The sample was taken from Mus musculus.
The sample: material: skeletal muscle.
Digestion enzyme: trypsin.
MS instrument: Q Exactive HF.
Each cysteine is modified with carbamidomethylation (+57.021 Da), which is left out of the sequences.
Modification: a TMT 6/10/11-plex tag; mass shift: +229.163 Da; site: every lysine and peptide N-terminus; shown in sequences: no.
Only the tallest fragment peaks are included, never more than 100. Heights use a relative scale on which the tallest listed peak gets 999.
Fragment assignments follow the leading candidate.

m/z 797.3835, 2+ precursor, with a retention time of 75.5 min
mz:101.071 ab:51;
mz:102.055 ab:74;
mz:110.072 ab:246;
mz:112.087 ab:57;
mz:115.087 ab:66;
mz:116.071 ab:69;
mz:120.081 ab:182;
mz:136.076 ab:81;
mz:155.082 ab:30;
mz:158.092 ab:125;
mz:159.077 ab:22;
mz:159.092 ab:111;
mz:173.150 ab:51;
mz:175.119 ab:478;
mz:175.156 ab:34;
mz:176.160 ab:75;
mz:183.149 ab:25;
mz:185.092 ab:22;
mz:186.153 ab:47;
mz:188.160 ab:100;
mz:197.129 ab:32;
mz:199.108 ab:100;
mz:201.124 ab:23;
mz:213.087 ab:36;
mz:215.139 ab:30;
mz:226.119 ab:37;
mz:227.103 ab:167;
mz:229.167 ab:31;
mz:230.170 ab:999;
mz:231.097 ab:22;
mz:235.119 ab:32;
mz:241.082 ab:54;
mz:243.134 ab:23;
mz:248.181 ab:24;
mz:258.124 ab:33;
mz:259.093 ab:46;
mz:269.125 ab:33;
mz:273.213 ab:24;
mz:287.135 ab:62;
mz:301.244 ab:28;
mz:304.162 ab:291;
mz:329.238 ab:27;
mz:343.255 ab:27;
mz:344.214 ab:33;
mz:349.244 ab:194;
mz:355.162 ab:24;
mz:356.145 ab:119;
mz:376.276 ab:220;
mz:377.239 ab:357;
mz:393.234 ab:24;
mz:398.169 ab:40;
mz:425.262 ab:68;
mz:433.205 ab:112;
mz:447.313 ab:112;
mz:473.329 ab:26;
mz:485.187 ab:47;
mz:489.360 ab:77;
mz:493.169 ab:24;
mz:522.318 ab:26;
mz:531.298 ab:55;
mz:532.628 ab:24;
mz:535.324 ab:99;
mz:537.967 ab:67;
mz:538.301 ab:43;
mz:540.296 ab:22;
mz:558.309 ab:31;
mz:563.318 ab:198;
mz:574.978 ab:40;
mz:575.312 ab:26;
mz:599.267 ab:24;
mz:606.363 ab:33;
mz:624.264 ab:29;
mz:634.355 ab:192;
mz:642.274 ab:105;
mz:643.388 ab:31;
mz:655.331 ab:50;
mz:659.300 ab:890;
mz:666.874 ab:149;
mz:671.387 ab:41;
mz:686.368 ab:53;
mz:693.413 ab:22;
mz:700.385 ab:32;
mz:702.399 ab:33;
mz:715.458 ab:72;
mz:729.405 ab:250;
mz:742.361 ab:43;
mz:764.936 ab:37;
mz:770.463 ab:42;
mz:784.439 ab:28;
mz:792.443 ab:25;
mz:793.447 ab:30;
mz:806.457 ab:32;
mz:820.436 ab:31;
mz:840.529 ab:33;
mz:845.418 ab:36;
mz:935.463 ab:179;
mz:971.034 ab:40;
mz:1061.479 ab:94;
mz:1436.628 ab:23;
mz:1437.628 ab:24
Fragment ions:
ion	m/z
Imm-E	102.055
Imm-R-NH3	112.087
Imm-F	120.081
y1-NH3	158.092
Imm-W	159.092
y1	175.119
DP-CO internal	185.092
PE-CO internal	199.108
DP internal	213.087
PE internal	227.103
intact tag	230.170
EE-CO internal	231.097
EE-H2O internal	241.082
WA internal	258.124
EE internal	259.093
y2-NH3	287.135
y2	304.162
a1	349.244
PEE internal	356.145
b1	377.239
y3	433.205
PEEE internal	485.187
a2	535.324
b2	563.318
a3	606.363
b3	634.355
y5-NH3	642.274
y5	659.300
a4	792.443
b4	820.436
b5	935.463
Leading candidate: FWAWDPEEER [firm, 99%]
Chemical formula: C72[13C]4H101N16[15N]O21
Intensity explained: 61%
Backbone bonds with an ion: 8 of 9
Protein match: LIM and calponin homology domains-containing protein 1 (Limch1, Q3UH68)
Observed mass: 1592.752 Da
Residues whose order the peaks leave open: P6-E7